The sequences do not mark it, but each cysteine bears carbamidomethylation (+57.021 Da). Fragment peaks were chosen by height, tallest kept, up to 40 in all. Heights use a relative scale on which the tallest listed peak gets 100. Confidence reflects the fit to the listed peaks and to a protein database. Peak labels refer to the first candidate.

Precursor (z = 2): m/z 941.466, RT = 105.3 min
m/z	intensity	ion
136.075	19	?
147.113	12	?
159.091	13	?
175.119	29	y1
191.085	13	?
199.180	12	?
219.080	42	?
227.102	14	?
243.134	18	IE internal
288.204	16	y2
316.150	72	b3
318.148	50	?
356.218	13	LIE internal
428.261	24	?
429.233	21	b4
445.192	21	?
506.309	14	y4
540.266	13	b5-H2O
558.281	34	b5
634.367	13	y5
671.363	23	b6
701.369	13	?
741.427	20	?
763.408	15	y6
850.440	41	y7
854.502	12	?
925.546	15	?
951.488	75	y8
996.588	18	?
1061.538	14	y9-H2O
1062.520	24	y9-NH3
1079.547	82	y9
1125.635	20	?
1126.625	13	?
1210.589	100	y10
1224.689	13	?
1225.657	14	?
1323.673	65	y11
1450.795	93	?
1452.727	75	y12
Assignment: SDLIELMQTSEQAFLR at M+1
How sure: very likely
Modified residues: none; Elemental formula: C81H133N21O28S; Monoisotopic mass: 1879.9350 Da; Intensity explained: 63%; Backbone bonds with an ion: 12 of 15; Protein: Unconventional myosin-If (MYO1F, O00160); Order not fixed by the main ion series: S1-L3, A13-F14

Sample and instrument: Organism(s): Homo sapiens. Recorded for this sample: material: lung tissue; clinical group: lung adenocarcinoma tumor; method: nanoLC-MS/MS, Q Exactive Plus, data-dependent, label-free. The data were collected using HCD fragmentation.